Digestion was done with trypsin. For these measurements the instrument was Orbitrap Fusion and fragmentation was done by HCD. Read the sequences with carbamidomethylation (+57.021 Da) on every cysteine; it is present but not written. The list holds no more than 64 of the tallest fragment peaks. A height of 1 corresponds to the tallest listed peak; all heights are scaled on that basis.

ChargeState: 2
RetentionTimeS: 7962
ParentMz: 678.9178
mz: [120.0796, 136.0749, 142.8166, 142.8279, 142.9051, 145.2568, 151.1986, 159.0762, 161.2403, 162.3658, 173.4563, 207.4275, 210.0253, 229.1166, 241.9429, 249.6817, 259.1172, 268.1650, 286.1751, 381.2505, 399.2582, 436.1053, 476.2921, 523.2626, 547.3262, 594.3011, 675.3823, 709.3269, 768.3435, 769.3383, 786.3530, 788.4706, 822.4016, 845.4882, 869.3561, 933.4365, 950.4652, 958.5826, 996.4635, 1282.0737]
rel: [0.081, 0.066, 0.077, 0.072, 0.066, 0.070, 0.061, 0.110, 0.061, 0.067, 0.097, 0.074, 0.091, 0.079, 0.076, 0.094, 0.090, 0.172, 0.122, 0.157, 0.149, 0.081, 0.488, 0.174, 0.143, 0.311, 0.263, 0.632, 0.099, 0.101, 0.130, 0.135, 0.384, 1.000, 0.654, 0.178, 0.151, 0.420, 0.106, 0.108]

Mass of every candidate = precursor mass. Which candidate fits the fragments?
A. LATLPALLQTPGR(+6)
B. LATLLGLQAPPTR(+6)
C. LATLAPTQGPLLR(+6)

B.

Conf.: almost certain, 99%
Ions assigned: 476.2921 y(4); 547.3262 y(5); 675.3823 y(6); 788.4706 y(7); 845.4882 y(8); 958.5826 y(9); 286.1751 b(3); 399.2582 b(4); 268.1650 b(3)-H2O; 381.2505 b(4)-H2O